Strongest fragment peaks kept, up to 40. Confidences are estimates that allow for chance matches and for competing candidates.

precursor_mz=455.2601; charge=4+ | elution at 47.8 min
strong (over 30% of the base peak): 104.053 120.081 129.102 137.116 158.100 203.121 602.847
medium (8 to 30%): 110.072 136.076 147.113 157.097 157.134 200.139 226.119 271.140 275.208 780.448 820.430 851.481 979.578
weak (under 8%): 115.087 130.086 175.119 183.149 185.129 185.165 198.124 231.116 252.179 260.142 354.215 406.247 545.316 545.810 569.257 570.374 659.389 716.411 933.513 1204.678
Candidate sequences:
1. MVGVNLPQKAGGFLMKK: 99%
Modified residues: none
Formula: C82H140N22O20S2
Calculated mass: 1817.0056 Da
Protein's organism: Homo sapiens
Observed mass: 1817.011 Da
Peaks accounted for:
mz,ion
104.053,imm. M
120.081,imm. F
129.102,y(1)-H2O
130.086,y(1)-NH3
147.113,y(1)
157.097,int(VG)
198.124,int(PQ-CO)
200.139,int(KA)
203.121,a(2)
226.119,int(PQ)
231.116,b(2)
260.142,a(3)
271.140,int(GVN)
275.208,y(2)
354.215,int(PQK)
406.247,y(3)
545.810,y(10)-NH3++
602.847,y(11)++
659.389,y(12)++
716.411,y(13)++
780.448,y(7)
851.481,y(8)
979.578,y(9)
1204.678,y(11)

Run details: The material is from Homo sapiens. Sample details: strain: MCF-7; material: cell lysate; method: SILAC, Q Exactive; silac pair: MCF-7 vs MCF-7 control. MS/MS fragmentation: HCD.